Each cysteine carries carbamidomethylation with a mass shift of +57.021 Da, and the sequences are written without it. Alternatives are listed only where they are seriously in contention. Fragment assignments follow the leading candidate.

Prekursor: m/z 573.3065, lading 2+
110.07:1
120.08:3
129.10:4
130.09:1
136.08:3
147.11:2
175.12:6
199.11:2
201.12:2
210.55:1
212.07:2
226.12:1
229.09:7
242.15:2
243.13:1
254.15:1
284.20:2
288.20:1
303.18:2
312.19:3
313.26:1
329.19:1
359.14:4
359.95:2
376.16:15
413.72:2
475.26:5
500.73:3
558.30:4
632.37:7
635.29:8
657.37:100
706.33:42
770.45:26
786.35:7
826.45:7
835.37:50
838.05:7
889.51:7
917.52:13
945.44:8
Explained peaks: 175.12 is y(1); 657.37 is y(7); 329.19 is y(7)(2+); 770.45 is y(8); 917.52 is y(9); 229.09 is b(2); 376.16 is b(3); 212.07 is b(2)-17; 359.14 is b(3)-17; 201.12 is internal-TV; 226.12 is internal-PGA; 120.08 is imm(F)
Best match: NNFLPGAGTVR, probable
Matched intensity: 49% | Bonds covered: 4 of 10 | Order not fixed by the main ion series: P5-V10

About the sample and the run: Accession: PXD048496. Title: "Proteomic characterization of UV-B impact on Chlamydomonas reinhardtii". The sample was obtained from Chlamydomonas reinhardtii. The sample: material: cells, membrane-enriched pellet; treatment: control (UV-B blocked); time: 16 h; medium: High Salt Medium. Proteins were proteolysed with trypsin. Instrument used: Q Exactive HF.